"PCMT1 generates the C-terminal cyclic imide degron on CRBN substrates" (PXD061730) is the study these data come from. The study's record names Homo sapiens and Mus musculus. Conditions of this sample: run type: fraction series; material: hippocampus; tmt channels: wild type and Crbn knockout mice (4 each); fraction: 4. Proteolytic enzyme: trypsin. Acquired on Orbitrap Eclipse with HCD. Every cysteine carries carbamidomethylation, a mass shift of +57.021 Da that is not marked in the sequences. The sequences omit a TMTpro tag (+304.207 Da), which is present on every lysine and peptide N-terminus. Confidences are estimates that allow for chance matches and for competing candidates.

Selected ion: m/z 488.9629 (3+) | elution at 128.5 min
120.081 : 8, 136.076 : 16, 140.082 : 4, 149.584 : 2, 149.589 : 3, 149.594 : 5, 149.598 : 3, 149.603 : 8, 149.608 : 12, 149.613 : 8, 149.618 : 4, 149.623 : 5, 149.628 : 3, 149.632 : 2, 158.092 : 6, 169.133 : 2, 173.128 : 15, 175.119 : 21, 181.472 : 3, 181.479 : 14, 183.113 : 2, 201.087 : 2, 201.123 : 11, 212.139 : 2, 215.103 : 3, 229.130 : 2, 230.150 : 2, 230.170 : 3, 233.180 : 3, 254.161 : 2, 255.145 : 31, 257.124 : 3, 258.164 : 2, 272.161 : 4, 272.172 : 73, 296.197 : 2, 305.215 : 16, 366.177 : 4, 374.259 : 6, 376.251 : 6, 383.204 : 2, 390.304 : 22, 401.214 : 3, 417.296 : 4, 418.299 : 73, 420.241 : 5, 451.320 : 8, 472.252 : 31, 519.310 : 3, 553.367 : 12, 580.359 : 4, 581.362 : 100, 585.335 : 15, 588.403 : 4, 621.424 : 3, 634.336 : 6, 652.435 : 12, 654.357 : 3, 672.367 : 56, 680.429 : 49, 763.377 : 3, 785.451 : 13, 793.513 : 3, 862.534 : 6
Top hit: IYVISLAEPR, probability 99%
Mods: only the fixed ones | Chemical formula: C62[13C]7H114N14[15N]2O18 | Calculated monoisotopic mass: 1463.8673 Da | Error: -0.3 ppm | Share of listed intensity explained: 79% | Backbone bonds with an ion: 9 of 9 | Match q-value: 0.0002 | Neutral mass: 1463.867 Da | Residues the ladder does not order: none
Ion assignments: y1 +R (175.119); y2 +P (272.172); y3 +E (401.214); y4 +A (472.252); y5 +L (585.335); y6 +S (672.367); y7 +I (785.451); b1 +I (418.299); b2 +Y (581.362); b3 +V (680.429); b4 +I (793.513); y1-NH3 (158.092); y2-H2O (254.161); y2-NH3 (255.145); y3-H2O (383.204); y6-H2O (654.357); b5-H2O (862.534); a1 (390.304); a2 (553.367); a3 (652.435); int. IS-CO (173.128); int. IS-H2O (183.113); int. AE (201.087); int. IS (201.123); int. SLA (272.161); immonium Y (136.076); cleaved tag (305.215)